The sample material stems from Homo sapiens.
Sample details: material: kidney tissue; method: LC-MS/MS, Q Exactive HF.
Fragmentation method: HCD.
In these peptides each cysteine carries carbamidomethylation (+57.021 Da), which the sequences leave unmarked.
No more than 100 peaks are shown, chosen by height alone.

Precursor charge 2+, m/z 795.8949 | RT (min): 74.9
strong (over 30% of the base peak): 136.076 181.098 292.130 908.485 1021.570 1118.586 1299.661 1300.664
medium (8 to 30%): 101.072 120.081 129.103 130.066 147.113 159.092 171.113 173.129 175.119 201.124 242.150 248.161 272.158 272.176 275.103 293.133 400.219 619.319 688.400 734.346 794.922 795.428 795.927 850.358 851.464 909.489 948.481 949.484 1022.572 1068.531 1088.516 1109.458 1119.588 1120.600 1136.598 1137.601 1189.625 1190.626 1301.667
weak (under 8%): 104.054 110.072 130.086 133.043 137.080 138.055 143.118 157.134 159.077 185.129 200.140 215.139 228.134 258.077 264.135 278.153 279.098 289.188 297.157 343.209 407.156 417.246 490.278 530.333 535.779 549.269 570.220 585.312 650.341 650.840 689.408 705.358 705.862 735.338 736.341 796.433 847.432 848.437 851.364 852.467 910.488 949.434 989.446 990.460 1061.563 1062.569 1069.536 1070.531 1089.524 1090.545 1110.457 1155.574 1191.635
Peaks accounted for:
175.119 y1 +R
417.246 y3 +LE
530.333 y4 +L
688.400 y6 +GT
851.464 y7 +Y
908.485 y8 +G
1021.570 y9 +L
1136.598 y10 +D
1299.661 y11 +Y
292.130 b2 +YQ
570.220 b4 +YD
400.219 y3-NH3
1118.586 y10-H2O
705.358 y12-H2O^2
275.103 b2-NH3
264.135 a2
143.118 internal LG-CO
159.077 internal GT
171.113 internal LG
215.139 internal TL
279.098 internal YD
407.156 internal QYD
101.072 immonium Q
136.076 immonium Y
137.080 immonium Y iso1
293.133 b2 iso1
689.408 y6 iso1
705.862 y12-H2O^2 iso1
852.467 y7 iso1
909.489 y8 iso1
910.488 y8 iso2
1022.572 y9 iso1
1119.588 y10-H2O iso1
1120.600 y10-H2O iso2
1137.601 y10 iso1
1300.664 y11 iso1
1301.667 y11 iso2
Call: YQYDLGYGTLLER
Assignment confidence: confident
Precursor mass error: +1.7 ppm
Protein: Plasminogen receptor (KT) (PLGRKT, Q9HBL7)
Protein positions: 93-105
Observed mass: 1589.775 Da